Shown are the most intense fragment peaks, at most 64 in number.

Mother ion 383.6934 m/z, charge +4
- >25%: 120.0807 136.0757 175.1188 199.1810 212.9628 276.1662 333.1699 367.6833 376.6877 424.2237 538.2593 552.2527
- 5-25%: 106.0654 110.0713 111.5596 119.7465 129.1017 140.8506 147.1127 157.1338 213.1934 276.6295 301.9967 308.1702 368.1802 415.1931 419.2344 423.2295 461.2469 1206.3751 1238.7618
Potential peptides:
1. REEHLSIEDFTR (near certain, 99%)
Chemical formula: C65H102N20O23
Mass error: +1.2 ppm
From protein: Villin-1 (VIL1, Q3SZP7)
Order taken from the database: R1-E3, I7-E8, D9-F10
Fragment matches: 110.0713 (imm(H)) | 120.0807 (imm(F)) | 175.1188 (y1+) | 276.1662 (y2+) | 276.6295 (b4++) | 333.1699 (b5++) | 367.6833 (b6-H2O++) | 376.6877 (b6++) | 415.1931 (b3+) | 424.2237 (b7-H2O++) | 538.2593 (y4+) | 552.2527 (b4+)

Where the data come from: Source species: Bos taurus. Sample details: strain: German Holstein; material: kidney cortex and medulla; medium: total mixed ration, 15% crude protein. Enzyme used for proteolysis: trypsin. The experiment used Q Exactive HF as its mass spectrometer.